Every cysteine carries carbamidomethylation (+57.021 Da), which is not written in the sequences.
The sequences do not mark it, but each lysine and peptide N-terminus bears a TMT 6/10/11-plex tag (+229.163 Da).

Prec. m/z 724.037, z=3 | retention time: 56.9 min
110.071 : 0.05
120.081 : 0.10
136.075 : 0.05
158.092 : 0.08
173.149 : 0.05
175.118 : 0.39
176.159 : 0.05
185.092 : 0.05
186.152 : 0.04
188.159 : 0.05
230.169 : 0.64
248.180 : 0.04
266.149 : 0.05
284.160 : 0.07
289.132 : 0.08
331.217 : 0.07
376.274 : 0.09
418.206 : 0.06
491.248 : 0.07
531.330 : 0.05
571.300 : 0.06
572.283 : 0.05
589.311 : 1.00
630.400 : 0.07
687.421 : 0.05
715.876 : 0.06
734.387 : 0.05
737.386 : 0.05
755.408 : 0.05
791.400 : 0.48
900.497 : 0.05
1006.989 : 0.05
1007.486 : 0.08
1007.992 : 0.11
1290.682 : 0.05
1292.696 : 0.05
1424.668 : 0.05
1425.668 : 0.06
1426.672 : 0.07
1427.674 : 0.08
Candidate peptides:
- TCVFEKENDPSVMR 0.90
PTMs: only the fixed ones
Formula: C87[13C]8H154N22[15N]2O29S2
Theoretical neutral mass: 2169.0964 Da
Intensity explained: 69%
Bonds covered: 5 of 13
Protein: Acetyl-CoA carboxylase 1 (Acaca, Q5SWU9)
Neutral mass: 2169.089 Da
Peak assignments: 175.12 (y(1) +R), 589.31 (y(5)), 331.22 (b(1) +T), 491.25 (b(2) +C), 737.39 (b(4) +VF), 791.40 (b(9)²⁺), 158.09 (y(1)-NH3), 289.13 (y(2)-NH3), 571.30 (y(5)-H2O), 572.28 (y(5)-NH3), 185.09 (PS internal), 266.15 (PSV-H2O internal), 284.16 (PSV internal), 120.08 (imm(F)), 230.17 (intact tag)

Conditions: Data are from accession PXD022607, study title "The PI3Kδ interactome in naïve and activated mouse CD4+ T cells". Derived from Mus musculus. Conditions of this sample: material: CD4+ T cell blasts; extract: streptavidin affinity purification; mixed: p110δ-AviTag vs control pull-down, unstimulated vs TCR-stimulated. Proteins were proteolysed with trypsin. Fragmentation by HCD; spectra measured on Q Exactive Plus.